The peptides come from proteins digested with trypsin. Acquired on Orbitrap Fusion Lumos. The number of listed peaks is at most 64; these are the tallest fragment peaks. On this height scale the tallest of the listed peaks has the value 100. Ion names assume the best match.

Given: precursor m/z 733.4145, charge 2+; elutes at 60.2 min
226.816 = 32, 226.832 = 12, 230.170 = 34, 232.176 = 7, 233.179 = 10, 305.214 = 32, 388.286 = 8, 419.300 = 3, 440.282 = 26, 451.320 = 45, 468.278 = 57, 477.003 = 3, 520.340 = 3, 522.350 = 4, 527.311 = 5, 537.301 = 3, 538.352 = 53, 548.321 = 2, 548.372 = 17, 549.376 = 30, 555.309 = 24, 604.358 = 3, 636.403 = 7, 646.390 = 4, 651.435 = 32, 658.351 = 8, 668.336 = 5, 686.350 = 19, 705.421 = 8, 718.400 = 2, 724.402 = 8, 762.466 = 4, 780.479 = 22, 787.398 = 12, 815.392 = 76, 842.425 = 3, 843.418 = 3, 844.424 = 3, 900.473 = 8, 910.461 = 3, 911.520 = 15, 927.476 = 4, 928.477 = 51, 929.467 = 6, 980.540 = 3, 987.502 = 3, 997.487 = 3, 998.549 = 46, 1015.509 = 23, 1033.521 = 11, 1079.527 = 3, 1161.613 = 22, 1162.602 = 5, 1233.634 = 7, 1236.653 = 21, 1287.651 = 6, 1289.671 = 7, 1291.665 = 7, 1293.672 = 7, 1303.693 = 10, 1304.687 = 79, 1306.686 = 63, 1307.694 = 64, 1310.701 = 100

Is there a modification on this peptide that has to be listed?
Yes. To report: a TMTpro tag on the N-terminus and a TMTpro tag on K7.

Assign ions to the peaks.
- y1, 451.32
- y2, 538.35
- y3, 651.44
- y4, 780.48
- y5, 911.52
- y6, 998.55
- b1, 468.28
- b2, 555.31
- b3, 686.35
- b4, 815.39
- b5, 928.48
- b6, 1015.51
- y2-H2O, 520.34
- y4-H2O, 762.47
- y6-H2O, 980.54
- b2-H2O, 537.30
- b3-H2O, 668.34
- b5-H2O, 910.46
- a1, 440.28
- a2, 527.31
- a3, 658.35
- a4, 787.40
- prec-H2O 2+, 724.40
- intact tag, 305.21

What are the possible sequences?
1. [+304.2071]-YSMELSK[+304.2071]: 99%

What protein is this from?
NADPH-dependent 7-cyano-7-deazaguanine reductase (queF, Q6MRJ2), residues 162 to 168.

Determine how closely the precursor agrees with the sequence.
Error in ppm: +0.1 (calculated m/z 733.4144).